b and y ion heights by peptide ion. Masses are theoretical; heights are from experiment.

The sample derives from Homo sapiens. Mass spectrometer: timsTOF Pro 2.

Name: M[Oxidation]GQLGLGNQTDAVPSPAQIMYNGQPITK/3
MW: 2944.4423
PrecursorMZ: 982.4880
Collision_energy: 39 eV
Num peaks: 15
333.123 398 b_3
446.207 660 b_4
458.297 357 y_4
503.228 392 b_5
582.808 761 y_10^2
616.312 999 b_6
643.377 660 y_6
682.356 862 y_12^2
730.882 678 y_13^2
757.420 696 y_7
822.924 815 y_15^2
1051.524 744 y_9
1164.608 321 y_10
1165.576 202 y_22^2
1301.615 577 b_13

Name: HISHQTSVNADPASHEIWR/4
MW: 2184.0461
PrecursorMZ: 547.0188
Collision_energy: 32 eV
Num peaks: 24
251.150 350 b_2
338.182 176 b_3
361.198 406 y_2
474.282 726 y_3
475.241 462 b_4
498.257 999 y_8^2
502.749 532 b_9^2
538.268 379 b_10^2
555.770 379 y_9^2
595.781 275 b_11^2
603.300 160 b_5
603.325 563 y_4
704.347 305 b_6
723.342 289 b_14^2
740.384 403 y_5
791.379 264 b_7
827.416 329 y_6
855.913 411 y_15^2
856.393 331 b_16^2
898.453 414 y_7
995.506 264 y_8
1075.528 238 b_10
1110.533 289 y_9
1295.613 305 y_11

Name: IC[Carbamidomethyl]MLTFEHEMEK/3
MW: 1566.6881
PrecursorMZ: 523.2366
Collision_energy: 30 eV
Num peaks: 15
274.122 523 b_2
405.162 539 b_3
407.196 513 y_3
475.208 338 y_7^2
536.238 597 y_4
582.274 687 y_9^2
647.794 698 y_10^2
673.297 677 y_5
727.809 619 y_11^2
802.340 999 y_6
895.405 344 b_7
949.408 809 y_7
1032.464 402 b_8
1050.456 333 y_8
1163.540 624 y_9

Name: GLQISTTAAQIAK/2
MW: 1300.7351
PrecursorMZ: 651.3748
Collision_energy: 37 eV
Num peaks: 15
218.150 440 y_2
299.171 354 b_3
412.255 207 b_4
459.293 91 y_4
499.287 226 b_5
530.330 242 y_5
600.335 242 b_6
601.367 526 y_6
702.414 137 y_7
803.462 251 y_8
843.457 156 b_9
890.494 999 y_9
971.516 296 b_10
1003.578 177 y_10
1131.637 126 y_11

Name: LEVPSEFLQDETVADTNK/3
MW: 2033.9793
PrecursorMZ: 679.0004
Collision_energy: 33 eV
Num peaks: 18
243.134 192 b_2
261.156 335 y_2
362.203 292 y_3
374.695 440 y_7^2
439.255 108 b_4
477.230 879 y_4
526.287 328 b_5
548.267 648 y_5
647.336 349 y_6
655.330 239 b_6
748.384 999 y_7
755.357 351 y_13^2
802.398 805 b_7
847.399 435 y_15^2
877.426 290 y_8
915.482 194 b_8
992.453 243 y_9
1120.512 307 y_10

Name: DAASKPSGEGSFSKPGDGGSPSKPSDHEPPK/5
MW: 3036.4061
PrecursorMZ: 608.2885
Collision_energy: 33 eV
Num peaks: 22
244.166 875 y_2
258.108 650 b_3
341.218 746 y_3
453.719 437 y_8^2
470.261 365 y_4
570.288 465 b_6
607.320 493 y_5
609.809 999 y_11^2
611.273 293 b_13^2
653.325 594 y_12^2
675.320 289 b_14^2
710.347 530 y_14^2
714.342 249 b_8
722.347 297 y_6
809.379 550 y_7
844.897 341 y_17^2
900.406 333 b_10
906.432 674 y_8
908.945 233 y_18^2
910.408 598 b_20^2
987.438 433 b_11
1121.559 461 y_10

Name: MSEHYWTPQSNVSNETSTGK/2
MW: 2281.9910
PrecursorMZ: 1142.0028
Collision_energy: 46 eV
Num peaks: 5
485.181 666 b_4
648.245 860 b_5
834.324 999 b_6
1123.523 409 y_11
1348.634 742 y_13

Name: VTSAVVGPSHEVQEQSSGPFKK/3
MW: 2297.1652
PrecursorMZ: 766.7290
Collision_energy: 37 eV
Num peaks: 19
359.193 999 b_4
458.261 622 b_5
504.261 748 y_9^2
557.329 309 b_6
614.351 763 b_7
663.382 711 y_6
750.414 628 y_7
842.918 675 y_15^2
871.429 607 y_16^2
878.473 282 y_8
920.963 952 y_17^2
935.495 895 b_10
970.497 131 y_18^2
1006.016 675 y_19^2
1012.490 915 b_20^2
1049.532 936 y_20^2
1064.537 330 b_11
1100.056 784 y_21^2
1163.605 513 b_12

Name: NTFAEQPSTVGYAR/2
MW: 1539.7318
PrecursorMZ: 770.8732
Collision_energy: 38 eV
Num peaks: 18
216.098 497 b_2
363.166 215 b_3
409.219 185 y_3
434.203 344 b_4
466.241 287 y_4
563.246 242 b_5
565.309 329 y_5
666.357 465 y_6
691.305 386 b_6
753.389 272 y_7
788.357 200 b_7
850.442 999 y_8
976.437 136 b_9
978.500 148 y_9
1075.505 282 b_10
1107.543 245 y_10
1178.580 215 y_11
1325.648 247 y_12

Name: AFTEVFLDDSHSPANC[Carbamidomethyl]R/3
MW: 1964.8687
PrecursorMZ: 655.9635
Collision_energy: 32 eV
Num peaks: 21
335.150 408 y_2
421.190 28 y_7^2
449.193 441 y_3
449.203 350 b_4
520.230 430 y_4
522.220 488 y_9^2
548.271 344 b_5
579.733 486 y_10^2
617.282 894 y_5
636.275 205 y_11^2
704.314 999 y_6
709.810 458 y_12^2
759.344 930 y_13^2
759.349 699 b_14^2
823.865 372 y_14^2
841.373 97 y_7
874.389 394 y_15^2
928.405 180 y_8
947.923 166 y_16^2
1158.459 611 y_10
1271.543 341 y_11

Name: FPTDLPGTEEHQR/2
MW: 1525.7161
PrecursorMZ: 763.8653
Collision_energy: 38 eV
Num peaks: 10
346.176 999 b_3
461.203 624 b_4
574.287 966 b_5
671.340 760 b_6
698.322 478 y_5
799.369 896 y_6
856.391 565 y_7
953.444 869 y_8
1066.528 733 y_9
1181.555 532 y_10

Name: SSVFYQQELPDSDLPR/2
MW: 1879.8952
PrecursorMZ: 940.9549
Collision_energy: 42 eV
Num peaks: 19
272.172 594 y_2
274.140 395 b_3
385.256 288 y_3
421.208 281 b_4
500.283 155 y_4
584.271 531 b_5
587.315 427 y_5
702.342 164 y_6
712.330 367 b_6
799.394 999 y_7
840.389 667 b_7
912.479 285 y_8
969.431 376 b_8
1041.521 376 y_9
1082.515 664 b_9
1169.580 540 y_10
1297.638 544 y_11
1460.702 291 y_12
1609.738 313 b_14

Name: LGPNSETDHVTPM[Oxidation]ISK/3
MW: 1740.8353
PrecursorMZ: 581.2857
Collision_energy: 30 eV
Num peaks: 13
234.145 772 y_2
476.212 718 b_9^2
494.264 745 y_4
572.787 561 y_10^2
591.317 561 y_5
637.308 816 y_11^2
692.365 464 y_6
737.846 837 y_13^2
754.856 799 b_14^2
786.372 216 y_14^2
791.433 756 y_7
814.883 999 y_15^2
928.492 713 y_8